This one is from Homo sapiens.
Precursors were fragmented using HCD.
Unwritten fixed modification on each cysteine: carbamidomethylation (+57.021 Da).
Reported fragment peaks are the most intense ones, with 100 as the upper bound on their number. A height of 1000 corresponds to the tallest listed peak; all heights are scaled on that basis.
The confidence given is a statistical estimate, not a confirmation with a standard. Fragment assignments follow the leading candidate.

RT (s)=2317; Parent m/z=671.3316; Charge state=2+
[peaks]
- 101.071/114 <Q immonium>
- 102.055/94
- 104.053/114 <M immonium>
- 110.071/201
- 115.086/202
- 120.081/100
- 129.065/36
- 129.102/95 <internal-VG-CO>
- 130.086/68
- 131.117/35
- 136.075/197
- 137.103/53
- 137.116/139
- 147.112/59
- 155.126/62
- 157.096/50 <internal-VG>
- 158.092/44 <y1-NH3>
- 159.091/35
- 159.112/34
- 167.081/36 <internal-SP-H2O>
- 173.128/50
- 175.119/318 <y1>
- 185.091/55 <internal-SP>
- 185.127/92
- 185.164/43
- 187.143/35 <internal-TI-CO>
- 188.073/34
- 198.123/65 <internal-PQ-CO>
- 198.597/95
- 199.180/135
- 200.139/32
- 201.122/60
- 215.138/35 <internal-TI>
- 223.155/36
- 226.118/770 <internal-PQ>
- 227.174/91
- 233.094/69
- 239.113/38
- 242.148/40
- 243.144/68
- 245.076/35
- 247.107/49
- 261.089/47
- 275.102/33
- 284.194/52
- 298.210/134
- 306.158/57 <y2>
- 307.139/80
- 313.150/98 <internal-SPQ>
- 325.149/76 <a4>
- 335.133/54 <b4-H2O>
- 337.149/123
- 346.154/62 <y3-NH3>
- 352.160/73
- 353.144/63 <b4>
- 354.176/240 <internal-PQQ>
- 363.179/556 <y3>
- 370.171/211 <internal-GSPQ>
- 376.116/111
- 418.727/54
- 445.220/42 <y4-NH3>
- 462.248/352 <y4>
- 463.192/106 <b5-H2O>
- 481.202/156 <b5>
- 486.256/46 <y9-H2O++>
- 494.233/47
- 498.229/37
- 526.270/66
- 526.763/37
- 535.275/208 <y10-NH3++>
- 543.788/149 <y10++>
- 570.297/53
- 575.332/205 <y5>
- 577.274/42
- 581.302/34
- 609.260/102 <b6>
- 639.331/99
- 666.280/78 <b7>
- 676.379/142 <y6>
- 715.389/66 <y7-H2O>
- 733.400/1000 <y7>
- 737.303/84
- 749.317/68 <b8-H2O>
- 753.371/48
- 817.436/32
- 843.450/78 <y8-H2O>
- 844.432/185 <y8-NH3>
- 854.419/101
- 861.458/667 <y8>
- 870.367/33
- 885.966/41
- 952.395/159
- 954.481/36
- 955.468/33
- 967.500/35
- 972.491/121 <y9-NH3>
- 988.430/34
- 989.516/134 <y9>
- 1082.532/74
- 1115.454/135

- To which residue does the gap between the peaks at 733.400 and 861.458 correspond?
  Peak-to-peak difference 128.058; matches glutamine (Q), residue mass 128.059.

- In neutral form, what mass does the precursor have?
  1340.649 Da = 2 × (m/z − 1.00728).

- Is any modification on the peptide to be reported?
  Yes. Present: cyclisation to pyroglutamate on the N-terminus.

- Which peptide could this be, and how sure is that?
  [-17.0265]-QGSPQQGTIVGMR
P(correct): 99%